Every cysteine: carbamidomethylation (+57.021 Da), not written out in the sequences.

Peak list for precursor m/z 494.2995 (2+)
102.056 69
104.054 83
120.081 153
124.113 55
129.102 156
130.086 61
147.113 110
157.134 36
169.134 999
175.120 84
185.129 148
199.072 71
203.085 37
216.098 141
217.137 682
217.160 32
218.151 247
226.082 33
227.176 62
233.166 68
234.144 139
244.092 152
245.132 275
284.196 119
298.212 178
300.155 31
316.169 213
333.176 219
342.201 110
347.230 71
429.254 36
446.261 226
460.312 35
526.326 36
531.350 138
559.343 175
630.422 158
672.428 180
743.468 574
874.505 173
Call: LMALILDAK, 99%
Mods: none; Precursor mass error: +1.0 ppm; Matched intensity: 61%; Bonds covered: 8 of 8; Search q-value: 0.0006; Order taken from the database: none
Assigned peaks:
104.054 Imm-M
129.102 y1-H2O
130.086 y1-NH3
147.113 y1
157.134 int. AL-CO
185.129 int. AL
203.085 int. MA
217.137 a2
218.151 y2
227.176 int. LI
245.132 b2
298.212 int. ALI
300.155 int. LDA
316.169 b3
333.176 y3
342.201 int. ILD
429.254 b4
446.261 y4
559.343 y5
672.428 y6
743.468 y7
874.505 y8
Likely co-fragmented peptide: NELVALLSK (2+), giving y2 234.144, b2 244.092, y3 347.230, y4 460.312, y5 531.350, y6 630.422

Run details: Protein cleavage by trypsin. The instrument used was Q Exactive.